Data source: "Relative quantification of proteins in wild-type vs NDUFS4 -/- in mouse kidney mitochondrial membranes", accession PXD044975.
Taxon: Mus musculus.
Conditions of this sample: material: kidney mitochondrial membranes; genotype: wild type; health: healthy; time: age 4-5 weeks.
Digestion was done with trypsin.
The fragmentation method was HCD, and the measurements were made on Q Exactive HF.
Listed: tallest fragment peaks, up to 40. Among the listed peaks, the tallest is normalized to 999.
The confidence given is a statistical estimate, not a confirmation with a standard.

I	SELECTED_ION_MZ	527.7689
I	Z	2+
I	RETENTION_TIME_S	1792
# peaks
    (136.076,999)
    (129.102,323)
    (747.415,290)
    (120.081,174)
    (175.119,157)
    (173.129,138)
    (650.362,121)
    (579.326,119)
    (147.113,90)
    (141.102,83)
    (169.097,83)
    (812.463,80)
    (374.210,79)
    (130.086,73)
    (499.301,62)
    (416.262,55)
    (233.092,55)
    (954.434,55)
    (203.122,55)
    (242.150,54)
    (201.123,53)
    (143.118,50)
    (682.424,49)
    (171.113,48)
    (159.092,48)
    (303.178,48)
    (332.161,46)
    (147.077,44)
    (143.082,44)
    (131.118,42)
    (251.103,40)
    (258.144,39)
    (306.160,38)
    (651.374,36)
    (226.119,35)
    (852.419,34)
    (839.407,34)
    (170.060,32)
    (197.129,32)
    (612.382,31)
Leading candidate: SGYPAYLGAR
How sure: confident
Monoisotopic mass: 1053.5243 Da
Bonds covered: 6 of 9
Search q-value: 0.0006
Cleavage: one end was not made by the enzyme
Stretches of unproven order: S1-Y3, G8-A9
Identified fragments: 136.08 -> imm(Y), 141.10 -> int. PA-28, 143.12 -> int. LG-28, 169.10 -> int. PA, 171.11 -> int. LG, 175.12 -> y1, 242.15 -> int. LGA, 303.18 -> y3, 332.16 -> int. YPA, 374.21 -> y7(2+), 416.26 -> y4, 579.33 -> y5, 650.36 -> y6, 747.42 -> y7